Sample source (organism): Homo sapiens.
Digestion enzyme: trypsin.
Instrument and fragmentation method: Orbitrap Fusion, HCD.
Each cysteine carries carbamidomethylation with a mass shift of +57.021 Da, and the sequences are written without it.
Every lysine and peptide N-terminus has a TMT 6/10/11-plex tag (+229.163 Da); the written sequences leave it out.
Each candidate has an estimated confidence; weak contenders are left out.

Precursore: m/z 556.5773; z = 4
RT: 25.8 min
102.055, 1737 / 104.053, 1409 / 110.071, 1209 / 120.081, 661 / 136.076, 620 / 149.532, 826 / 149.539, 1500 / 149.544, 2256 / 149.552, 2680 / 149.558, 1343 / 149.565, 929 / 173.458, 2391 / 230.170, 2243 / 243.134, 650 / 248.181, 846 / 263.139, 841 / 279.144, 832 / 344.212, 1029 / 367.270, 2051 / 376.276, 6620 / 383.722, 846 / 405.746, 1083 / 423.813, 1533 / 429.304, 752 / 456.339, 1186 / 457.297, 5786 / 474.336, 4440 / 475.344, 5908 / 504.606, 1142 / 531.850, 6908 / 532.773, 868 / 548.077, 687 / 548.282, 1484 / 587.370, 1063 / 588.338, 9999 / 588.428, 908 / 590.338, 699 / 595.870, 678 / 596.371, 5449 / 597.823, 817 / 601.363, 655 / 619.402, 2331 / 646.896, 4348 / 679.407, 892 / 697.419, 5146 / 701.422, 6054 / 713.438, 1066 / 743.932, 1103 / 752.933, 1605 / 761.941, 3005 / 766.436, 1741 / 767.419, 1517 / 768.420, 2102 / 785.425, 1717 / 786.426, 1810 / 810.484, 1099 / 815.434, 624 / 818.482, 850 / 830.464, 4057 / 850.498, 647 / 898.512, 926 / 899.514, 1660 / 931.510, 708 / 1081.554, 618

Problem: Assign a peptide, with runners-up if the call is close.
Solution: NLMIETTEDTIKK [high, 99%]

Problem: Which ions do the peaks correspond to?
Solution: {"y1 +K": 376.28, "y2 2+ +K": 367.27, "y3 2+ +I": 423.81, "y4 2+ +T": 474.34, "y5 2+ +D": 531.85, "y6 2+ +E": 596.37, "y7 2+ +T": 646.90, "y8 2+ +T": 697.42, "y9 2+ +E": 761.94, "y10 2+ +I": 818.48, "b1 +N": 344.21, "b2 +L": 457.30, "b3 +M": 588.34, "b4 +I": 701.42, "b5 +E": 830.46, "b6 +T": 931.51, "y6-H2O 2+": 587.37, "y9-H2O 2+": 752.93, "a2": 429.30, "internal IE": 243.13, "immonium E": 102.06, "immonium M": 104.05, "intact tag": 230.17}

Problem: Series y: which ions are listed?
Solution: y1, y2, y3, y4, y5, y6, y7, y8, y9 and y10.

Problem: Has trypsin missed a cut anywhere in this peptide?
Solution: The number of missed sites is 1: after K12.